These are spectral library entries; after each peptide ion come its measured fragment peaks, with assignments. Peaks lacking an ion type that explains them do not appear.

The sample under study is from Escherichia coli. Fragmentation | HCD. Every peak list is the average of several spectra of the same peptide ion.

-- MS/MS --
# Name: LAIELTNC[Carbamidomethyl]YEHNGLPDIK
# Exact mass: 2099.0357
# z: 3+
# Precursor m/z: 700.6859
129.10 0.652 "y1-H2O"
130.09 0.347 "y1-NH3"
136.08 0.641 "immonium Y"
147.11 0.662 "y1"
157.13 0.904 "a2"
185.13 0.879 "b2"
260.20 1.000 "y2"
298.21 0.185 "b3"
472.28 0.755 "y4"
756.43 0.189 "y7"
780.86 0.292 "y13 2+"
837.40 0.277 "y14 2+"
901.93 0.201 "y15 2+"
Confidence: secure

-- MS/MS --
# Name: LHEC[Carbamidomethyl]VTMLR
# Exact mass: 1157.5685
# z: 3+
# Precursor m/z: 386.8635
84.04 0.130 "immonium E-H2O"
86.10 1.000 "immonium L/I"
110.07 0.377 "immonium H"
112.09 0.073 "immonium R-NH3"
158.09 0.101 "y1-NH3"
173.13 0.126 "int. VT-CO"
175.12 0.670 "y1"
201.12 0.204 "int. VT"
251.15 0.255 "b2"
271.18 0.069 "y2-NH3"
288.20 0.256 "y2"
380.19 0.123 "b3"
419.24 0.312 "y3"
520.29 0.307 "y4"
540.22 0.138 "b4"
Confidence: secure

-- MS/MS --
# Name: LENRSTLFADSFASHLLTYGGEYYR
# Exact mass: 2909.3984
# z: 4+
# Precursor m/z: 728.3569
110.07 0.153 "immonium H"
120.08 1.000 "immonium F"
136.08 0.657 "immonium Y"
175.12 0.137 "y1"
219.11 0.098 "int. FA"
338.18 0.122 "y2"
398.72 0.105 "b7-H2O 2+"
501.25 0.230 "y3"
683.35 0.110 "b6-H2O"
687.31 0.194 "y5"
688.30 0.109 "y5 M+1"
701.35 0.311 "b6"
744.33 0.685 "y6"
786.44 0.088 "a7"
814.44 0.563 "b7"
829.90 0.105 "b15-H2O 2+"
838.91 0.294 "b15 2+"
882.43 0.306 "y15 2+"
895.45 0.201 "b16 2+"
907.40 0.280 "y7"
939.93 0.211 "y16 2+"
951.99 0.147 "b17 2+"
961.50 0.224 "b8"
975.46 0.276 "y17 2+"
993.49 0.174 "b18-H2O 2+"
994.01 0.308 "b18-NH3 2+"
1008.44 0.377 "y8"
1234.60 0.189 "b11"
1235.59 0.091 "b11 M+1"
Confidence: secure